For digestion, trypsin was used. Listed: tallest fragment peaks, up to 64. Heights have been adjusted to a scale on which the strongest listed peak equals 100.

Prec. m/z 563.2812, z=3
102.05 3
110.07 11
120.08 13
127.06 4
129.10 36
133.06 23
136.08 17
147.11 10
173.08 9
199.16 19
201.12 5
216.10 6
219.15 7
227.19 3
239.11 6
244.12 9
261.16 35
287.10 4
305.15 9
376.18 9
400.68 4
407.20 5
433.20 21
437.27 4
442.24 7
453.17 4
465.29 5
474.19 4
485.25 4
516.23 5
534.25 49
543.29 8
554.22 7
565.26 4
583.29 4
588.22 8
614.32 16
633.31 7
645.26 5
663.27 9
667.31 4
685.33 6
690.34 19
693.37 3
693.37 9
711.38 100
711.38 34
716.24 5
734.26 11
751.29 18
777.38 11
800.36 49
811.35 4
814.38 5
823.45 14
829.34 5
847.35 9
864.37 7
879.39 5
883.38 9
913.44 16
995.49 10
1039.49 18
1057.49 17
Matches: {"TNEENYLIPATHGTK": "99%"}
Modified residues: none; Molecular formula: C73H114N20O26; Error: +0.3 ppm; Bonds covered: 8 of 14; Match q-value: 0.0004; Measured neutral mass: 1686.822 Da; Residues the ladder does not order: T1-E4, H12-K15
Peak identities:
y7: 711.38
b6: 751.29
b9-NH3: 1057.49
immonium Y: 136.08
y6: 614.32
immonium H: 110.07
b6-NH3: 734.26
b7-NH3: 847.35
y5: 543.29
b5: 588.22
y4: 442.24
b7: 864.37
b4: 474.19
immonium E: 102.05
y7-H2O: 693.37
Likely interfering peptide: VFTHEADLSGVTGDNK (3+, m/z 563.94): y2 261.16, y3 376.18, y4 433.20, b4 485.25, y5 534.25, b6 685.33, y7 690.34, y8 777.38, b7 800.36, b8 913.44